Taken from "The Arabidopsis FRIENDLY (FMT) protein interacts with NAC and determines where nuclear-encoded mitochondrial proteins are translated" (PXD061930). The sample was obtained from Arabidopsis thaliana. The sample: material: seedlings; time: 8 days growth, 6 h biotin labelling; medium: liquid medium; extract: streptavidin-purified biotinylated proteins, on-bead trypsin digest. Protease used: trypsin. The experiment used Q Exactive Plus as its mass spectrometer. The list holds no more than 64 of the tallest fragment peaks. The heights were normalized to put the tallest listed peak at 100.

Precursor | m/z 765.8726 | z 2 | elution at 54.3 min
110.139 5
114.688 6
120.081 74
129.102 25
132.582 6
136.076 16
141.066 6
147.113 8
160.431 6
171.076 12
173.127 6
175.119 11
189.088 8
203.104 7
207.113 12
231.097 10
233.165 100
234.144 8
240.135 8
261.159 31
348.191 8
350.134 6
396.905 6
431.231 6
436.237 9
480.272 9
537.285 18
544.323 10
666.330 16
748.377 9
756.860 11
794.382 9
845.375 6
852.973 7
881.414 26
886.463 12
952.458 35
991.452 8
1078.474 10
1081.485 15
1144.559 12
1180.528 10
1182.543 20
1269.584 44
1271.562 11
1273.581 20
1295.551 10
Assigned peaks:
1273.581,y10
886.463,y7
1144.559,y9
175.119,y1
756.860,p-18(2+)
544.323,y4
240.135,b2-18
431.231,y3
Proposed sequence: EKEEENDILQQR (confidence 90%)
Mods: none
Monoisotopic mass: 1529.7322 Da
Precursor error: -1.0 ppm
Bond coverage: 6 of 11
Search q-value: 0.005
Measured neutral mass: 1529.731 Da
Apparently also in the isolation window: FLSTEASQETTTSK, charge 2, m/z 765.37; its peaks: y1 147.113, y2 234.144, b2 261.159, b3 348.191, y4 436.237, y5 537.285, y6 666.330, y7 794.382, y8 881.414, y9 952.458, y11 1182.543